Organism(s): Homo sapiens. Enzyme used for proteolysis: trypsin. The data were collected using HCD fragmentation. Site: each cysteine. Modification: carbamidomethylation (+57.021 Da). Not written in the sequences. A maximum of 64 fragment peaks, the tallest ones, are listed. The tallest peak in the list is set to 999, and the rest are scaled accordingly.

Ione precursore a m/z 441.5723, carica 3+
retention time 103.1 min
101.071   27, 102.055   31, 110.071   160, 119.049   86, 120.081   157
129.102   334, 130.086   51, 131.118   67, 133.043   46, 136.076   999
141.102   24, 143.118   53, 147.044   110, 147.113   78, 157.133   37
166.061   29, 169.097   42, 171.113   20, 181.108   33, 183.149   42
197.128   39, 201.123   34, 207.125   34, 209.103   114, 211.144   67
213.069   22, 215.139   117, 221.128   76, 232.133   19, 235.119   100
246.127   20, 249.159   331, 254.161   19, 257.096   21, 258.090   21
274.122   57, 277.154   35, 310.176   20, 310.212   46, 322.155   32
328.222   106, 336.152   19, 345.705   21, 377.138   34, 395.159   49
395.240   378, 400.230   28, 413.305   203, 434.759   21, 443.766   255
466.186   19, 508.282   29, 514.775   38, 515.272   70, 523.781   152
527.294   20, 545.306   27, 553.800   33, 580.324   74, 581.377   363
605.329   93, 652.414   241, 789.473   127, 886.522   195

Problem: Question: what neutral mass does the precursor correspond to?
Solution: By the relation M = (m/z − 1.00728) × 3, M is 1321.695 Da.

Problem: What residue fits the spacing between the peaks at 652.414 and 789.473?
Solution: The difference is 137.059, which corresponds to histidine (H), residue mass 137.059.

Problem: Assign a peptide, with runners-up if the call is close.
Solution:
* YICPHAPRIPV - confident, 99%

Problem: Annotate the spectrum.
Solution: 110.07: immonium H, 133.04: immonium C(cam), 136.08: immonium Y, 141.10: int(AP-CO), 169.10: int(AP), 181.11: int(HA-CO), 183.15: int(IP-CO), 197.13: y(2)-H2O, 207.13: int(PH-CO), 209.10: int(HA), 211.14: int(IP), 215.14: y(2), 235.12: int(PH), 246.13: int(IC-CO), 249.16: a(2), 254.16: int(PR), 258.09: int(CP), 274.12: int(IC), 277.15: b(2), 310.21: y(3)-H2O, 328.22: y(3), 336.15: b(5)(2+), 395.24: y(7)(2+), 443.77: y(8)(2+), 466.19: int(CPHA), 515.27: y(9)-NH3(2+), 523.78: y(9)(2+), 580.32: y(10)(2+), 581.38: y(5), 652.41: y(6), 789.47: y(7), 886.52: y(8)

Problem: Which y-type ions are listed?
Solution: y2, y3, y5, y6, y7, y8, y9 and y10.